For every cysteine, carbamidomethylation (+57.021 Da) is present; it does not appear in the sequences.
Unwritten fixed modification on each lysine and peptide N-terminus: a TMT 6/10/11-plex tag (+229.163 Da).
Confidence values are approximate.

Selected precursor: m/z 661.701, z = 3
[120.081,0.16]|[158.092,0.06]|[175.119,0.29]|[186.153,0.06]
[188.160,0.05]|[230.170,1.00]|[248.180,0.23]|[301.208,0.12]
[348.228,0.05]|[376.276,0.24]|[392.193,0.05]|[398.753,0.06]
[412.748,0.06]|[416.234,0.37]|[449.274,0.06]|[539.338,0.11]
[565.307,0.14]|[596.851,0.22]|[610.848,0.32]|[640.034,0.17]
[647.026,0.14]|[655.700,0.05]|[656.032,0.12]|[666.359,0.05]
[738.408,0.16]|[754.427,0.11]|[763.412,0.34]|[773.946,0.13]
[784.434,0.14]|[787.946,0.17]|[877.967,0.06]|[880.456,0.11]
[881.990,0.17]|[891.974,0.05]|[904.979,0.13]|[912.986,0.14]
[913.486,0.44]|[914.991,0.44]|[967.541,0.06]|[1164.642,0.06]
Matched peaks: 175.119 -> y1 +R; 565.307 -> y5; 666.359 -> y6 +T; 763.412 -> y7 +P; 784.434 -> y13^2; 301.208 -> b1 +A; 416.234 -> b2 +D; 610.848 -> b8^2; 738.408 -> b11^2 +PTG; 787.946 -> b12^2 +V; 904.979 -> b14^2 +FS; 158.092 -> y1-NH3; 392.193 -> y3-NH3; 655.700 -> parent-H2O^3; 656.032 -> parent-NH3^3; 120.081 -> immonium F; 230.170 -> cleaved tag
Proposed peptide: ADTTTGSKPTGVFSR (99%)
Mods: only the fixed ones
Formula: C80[13C]8H145N21[15N]2O28
Monoisotopic mass: 1982.0838 Da
Intensity explained: 53%
Bonds covered: 8 of 14
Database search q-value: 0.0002
From protein: Uncharacterized protein C19orf47 (C19orf47, Q8N9M1)
Position in protein: 251-265
Organism: Homo sapiens
Measured neutral mass: 1982.081 Da
Order not fixed by the main ion series: T3-K8, F13-S14

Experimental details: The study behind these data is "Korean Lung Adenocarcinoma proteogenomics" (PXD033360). The specimen is from Homo sapiens. Sample conditions: material: lung tissue; clinical group: never-smoker lung adenocarcinoma without EGFR or ALK alteration; extract: tryptic peptides, high-pH reversed-phase fraction, global proteome; fraction: 3. Digestion protease: trypsin. The fragmentation method was HCD, and the measurements were made on Q Exactive.